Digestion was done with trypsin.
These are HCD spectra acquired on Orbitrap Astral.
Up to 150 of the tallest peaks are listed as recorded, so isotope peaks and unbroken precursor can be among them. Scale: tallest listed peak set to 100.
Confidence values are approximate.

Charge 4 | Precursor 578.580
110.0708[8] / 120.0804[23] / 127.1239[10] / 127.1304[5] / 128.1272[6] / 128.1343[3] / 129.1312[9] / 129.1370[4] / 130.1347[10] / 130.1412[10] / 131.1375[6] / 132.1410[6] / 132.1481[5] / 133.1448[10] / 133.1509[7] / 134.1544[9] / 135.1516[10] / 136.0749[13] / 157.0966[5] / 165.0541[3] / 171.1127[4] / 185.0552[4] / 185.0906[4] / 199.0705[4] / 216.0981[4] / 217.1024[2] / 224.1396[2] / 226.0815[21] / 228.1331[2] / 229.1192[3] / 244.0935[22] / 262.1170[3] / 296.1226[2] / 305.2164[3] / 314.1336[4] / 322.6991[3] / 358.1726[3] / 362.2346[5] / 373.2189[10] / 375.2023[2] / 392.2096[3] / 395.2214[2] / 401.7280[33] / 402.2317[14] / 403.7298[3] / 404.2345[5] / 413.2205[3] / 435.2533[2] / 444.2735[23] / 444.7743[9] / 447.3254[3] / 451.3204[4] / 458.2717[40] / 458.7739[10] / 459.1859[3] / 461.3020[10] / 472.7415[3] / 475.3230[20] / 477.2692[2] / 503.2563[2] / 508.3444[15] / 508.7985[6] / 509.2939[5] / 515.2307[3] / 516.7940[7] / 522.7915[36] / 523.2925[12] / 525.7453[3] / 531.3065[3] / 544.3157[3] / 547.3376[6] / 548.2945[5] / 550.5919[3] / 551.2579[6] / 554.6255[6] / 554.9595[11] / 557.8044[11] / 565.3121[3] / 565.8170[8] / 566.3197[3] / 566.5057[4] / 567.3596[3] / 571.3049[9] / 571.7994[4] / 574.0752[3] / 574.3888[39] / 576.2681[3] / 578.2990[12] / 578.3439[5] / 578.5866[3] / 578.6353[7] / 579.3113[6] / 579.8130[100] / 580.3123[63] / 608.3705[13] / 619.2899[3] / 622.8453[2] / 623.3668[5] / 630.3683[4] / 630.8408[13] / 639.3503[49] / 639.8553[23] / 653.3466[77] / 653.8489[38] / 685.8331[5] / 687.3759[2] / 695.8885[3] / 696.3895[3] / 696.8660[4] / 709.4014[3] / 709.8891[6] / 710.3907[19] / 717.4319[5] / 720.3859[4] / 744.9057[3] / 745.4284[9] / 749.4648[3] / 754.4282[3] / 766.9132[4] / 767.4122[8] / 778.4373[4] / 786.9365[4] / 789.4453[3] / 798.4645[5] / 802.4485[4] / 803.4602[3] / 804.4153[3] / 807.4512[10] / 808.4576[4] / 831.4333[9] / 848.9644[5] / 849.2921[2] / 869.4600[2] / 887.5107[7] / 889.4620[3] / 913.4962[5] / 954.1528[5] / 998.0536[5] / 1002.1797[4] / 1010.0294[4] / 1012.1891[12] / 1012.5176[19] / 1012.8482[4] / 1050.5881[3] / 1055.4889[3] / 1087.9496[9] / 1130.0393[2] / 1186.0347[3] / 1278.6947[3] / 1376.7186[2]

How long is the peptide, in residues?
16 amino acid residues.

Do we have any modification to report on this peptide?
Yes, it bears a TMTpro tag on the N-terminus and a TMTpro tag on K16.

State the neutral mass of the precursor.
2310.291 Da [(m/z − 1.00728) × 4].

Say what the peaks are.
451.3204 (y1 +K[+304.2071]), 508.3444 (y2 +G), 623.3668 (y3 +D), 710.3907 (y4 +S), 807.4512 (y5 +P), 404.2345 (y5++), 869.4600 (y13++), 362.2346 (b1 +[+304.2071]-G), 475.3230 (b2 +L), 574.3888 (b3 +V), 887.5107 (b6 +PTD), 1050.5881 (b7 +Y), 1278.6947 (b9 +VE), 789.4453 (y5-H2O), 395.2214 (y5-H2O++), 508.7985 (y7-NH3++), 622.8453 (y9-NH3++), 447.3254 (a2), 574.0752 (p-H2O++++), 136.0749 (imm Y), 305.2164 (intact tag), 127.1239 (tag reporter), 127.1304 (tag reporter), 128.1272 (tag reporter), 128.1343 (tag reporter), 129.1312 (tag reporter), 129.1370 (tag reporter), 130.1347 (tag reporter), 130.1412 (tag reporter), 131.1375 (tag reporter), 132.1410 (tag reporter), 132.1481 (tag reporter), 133.1448 (tag reporter), 133.1509 (tag reporter), 134.1544 (tag reporter), 135.1516 (tag reporter), 808.4576 (y5 iso1)

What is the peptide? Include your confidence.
{"[+304.2071]-GLVPTDYVEILPSDGK[+304.2071]": "very high, 99%"}

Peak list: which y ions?
y1, y2, y3, y4, y5 and y13.